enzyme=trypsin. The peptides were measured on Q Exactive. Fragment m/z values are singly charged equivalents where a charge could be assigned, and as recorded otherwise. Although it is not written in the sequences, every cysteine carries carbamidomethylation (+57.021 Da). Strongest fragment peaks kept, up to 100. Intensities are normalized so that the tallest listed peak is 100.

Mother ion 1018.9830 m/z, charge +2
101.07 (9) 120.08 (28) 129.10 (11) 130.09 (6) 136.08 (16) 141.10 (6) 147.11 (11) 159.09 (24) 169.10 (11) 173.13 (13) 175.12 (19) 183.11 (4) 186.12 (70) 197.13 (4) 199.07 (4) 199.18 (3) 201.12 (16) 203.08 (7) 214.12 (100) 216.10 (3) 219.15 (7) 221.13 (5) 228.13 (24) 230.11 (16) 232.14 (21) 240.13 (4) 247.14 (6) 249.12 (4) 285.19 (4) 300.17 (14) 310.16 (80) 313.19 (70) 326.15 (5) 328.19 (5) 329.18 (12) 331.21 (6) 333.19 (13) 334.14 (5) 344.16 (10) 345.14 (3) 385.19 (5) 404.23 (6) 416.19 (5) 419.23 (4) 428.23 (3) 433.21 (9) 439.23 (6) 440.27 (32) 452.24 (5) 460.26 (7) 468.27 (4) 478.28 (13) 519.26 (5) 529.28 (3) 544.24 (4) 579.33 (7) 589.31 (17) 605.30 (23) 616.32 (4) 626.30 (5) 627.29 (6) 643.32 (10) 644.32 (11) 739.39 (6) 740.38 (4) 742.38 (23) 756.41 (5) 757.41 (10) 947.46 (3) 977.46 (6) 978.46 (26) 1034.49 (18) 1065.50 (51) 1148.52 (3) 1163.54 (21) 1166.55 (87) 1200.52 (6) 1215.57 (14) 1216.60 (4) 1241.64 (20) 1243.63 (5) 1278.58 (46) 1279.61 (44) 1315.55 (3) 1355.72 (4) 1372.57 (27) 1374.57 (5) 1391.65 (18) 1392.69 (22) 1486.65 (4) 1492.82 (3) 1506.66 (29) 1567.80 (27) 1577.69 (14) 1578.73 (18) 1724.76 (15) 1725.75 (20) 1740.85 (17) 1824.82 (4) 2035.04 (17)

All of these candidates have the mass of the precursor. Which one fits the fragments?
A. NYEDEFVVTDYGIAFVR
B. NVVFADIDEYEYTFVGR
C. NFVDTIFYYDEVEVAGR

Choose B, NVVFADIDEYEYTFVGR. Looking at matched b and y ions, we get 1 for A, 17 for B and 6 for C.

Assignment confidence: 99%
Peak annotations:
| m/z | ion |
|---|---|
| 214.12 | b2 |
| 1166.55 | b10 |
| 186.12 | a2 |
| 313.19 | b3 |
| 1278.58 | y10 |
| 1506.66 | y12 |
| 120.08 | imm. F |
| 742.38 | y6 |
| 232.14 | y2 |
| 1163.54 | y9 |
| 1725.75 | y14 13C |
| 175.12 | y1 |
| 1034.49 | y8 |
| 1391.65 | y11 |
| 136.08 | imm. Y |
| 1724.76 | y14 |
| 1577.69 | y13 |
| 478.28 | y4 |
| 433.21 | internal VFAD |
| 579.33 | y5 |
| 219.15 | internal VF-CO |
| 460.26 | b4 |
| 247.14 | internal VF |
| 331.21 | y3 |
| 221.13 | internal TF-CO |
| 334.14 | internal FAD |
| 285.19 | a3 |
| 249.12 | internal TF |
| 1148.52 | b10-H2O |